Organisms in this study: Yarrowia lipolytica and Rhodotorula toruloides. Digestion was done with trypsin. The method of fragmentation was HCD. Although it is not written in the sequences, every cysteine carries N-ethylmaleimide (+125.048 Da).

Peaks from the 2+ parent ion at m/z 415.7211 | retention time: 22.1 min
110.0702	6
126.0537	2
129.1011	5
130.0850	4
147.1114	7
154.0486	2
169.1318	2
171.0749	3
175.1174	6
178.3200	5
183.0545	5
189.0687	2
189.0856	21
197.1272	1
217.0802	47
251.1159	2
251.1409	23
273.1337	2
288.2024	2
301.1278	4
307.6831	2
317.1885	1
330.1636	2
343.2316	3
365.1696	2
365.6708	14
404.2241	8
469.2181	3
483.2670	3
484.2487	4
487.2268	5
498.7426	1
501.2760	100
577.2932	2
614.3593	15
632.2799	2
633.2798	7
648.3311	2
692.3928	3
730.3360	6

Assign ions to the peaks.
y5+ = 501.2760, b2+ = 217.0802, y5++ = 251.1409, a2+ = 189.0856, y6+ = 614.3593, y4+ = 404.2241, y1+ = 175.1174, y5-NH3+ = 484.2487, y5-H2O+ = 483.2670, y6++ = 307.6831, b3+ = 330.1636, y3+ = 317.1885

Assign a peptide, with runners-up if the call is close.
1) SEIPSAAR	0.99

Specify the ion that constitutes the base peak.
Assignment for m/z 501.2760: y5+, i.e. the last 5 residues (PSAAR), charge 1+.

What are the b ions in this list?
b2 and b3.